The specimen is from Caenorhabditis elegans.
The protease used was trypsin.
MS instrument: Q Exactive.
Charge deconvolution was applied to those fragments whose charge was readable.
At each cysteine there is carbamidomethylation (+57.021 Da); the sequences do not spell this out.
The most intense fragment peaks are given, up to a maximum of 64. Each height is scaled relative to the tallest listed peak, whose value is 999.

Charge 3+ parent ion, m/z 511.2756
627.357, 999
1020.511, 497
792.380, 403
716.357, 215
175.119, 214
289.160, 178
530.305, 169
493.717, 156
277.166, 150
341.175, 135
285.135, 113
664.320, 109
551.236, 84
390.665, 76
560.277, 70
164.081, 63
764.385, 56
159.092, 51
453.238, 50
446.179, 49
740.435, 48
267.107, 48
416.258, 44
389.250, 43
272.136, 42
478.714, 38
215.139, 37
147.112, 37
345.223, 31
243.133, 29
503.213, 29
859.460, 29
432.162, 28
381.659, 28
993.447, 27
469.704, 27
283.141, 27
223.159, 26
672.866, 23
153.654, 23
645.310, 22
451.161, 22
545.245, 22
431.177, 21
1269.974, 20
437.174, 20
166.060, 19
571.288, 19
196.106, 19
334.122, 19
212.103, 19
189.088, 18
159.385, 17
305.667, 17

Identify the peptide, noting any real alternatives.
FHEHLQLPNAGIR
Assignment confidence: very high, 99%

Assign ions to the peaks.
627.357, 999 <y6+>
1020.511, 497 <none>
792.380, 403 <b6+>
716.357, 215 <none>
175.119, 214 <y1+>
289.160, 178 <none>
530.305, 169 <y5+>
493.717, 156 <none>
277.166, 150 <none>
341.175, 135 <none>
285.135, 113 <b2+>
664.320, 109 <b5+>
551.236, 84 <b4+>
390.665, 76 <none>
560.277, 70 <none>
164.081, 63 <none>
764.385, 56 <a6+>
159.092, 51 <none>
453.238, 50 <b7++>
446.179, 49 <none>
740.435, 48 <y7+>
267.107, 48 <HE internal>
416.258, 44 <y4+>
389.250, 43 <none>
272.136, 42 <none>
478.714, 38 <none>
215.139, 37 <none>
147.112, 37 <none>
345.223, 31 <y3+>
243.133, 29 <none>
503.213, 29 <none>
859.460, 29 <none>
432.162, 28 <none>
381.659, 28 <none>
993.447, 27 <none>
469.704, 27 <none>
283.141, 27 <PNA internal>
223.159, 26 <none>
672.866, 23 <none>
153.654, 23 <none>
645.310, 22 <none>
451.161, 22 <none>
545.245, 22 <none>
431.177, 21 <none>
1269.974, 20 <none>
437.174, 20 <none>
166.060, 19 <none>
571.288, 19 <none>
196.106, 19 <none>
334.122, 19 <none>
212.103, 19 <PN internal>
189.088, 18 <none>
159.385, 17 <none>
305.667, 17 <y6-NH3++>

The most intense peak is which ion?
The peak at m/z 627.357 is assigned to y6+, which represents the last 6 residues (PNAGIR), charge 1+.

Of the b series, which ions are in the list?
b2, b4, b5, b6 and b7.

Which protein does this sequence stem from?
Probable clathrin heavy chain 1 (chc-1, P34574), residues 7 to 19.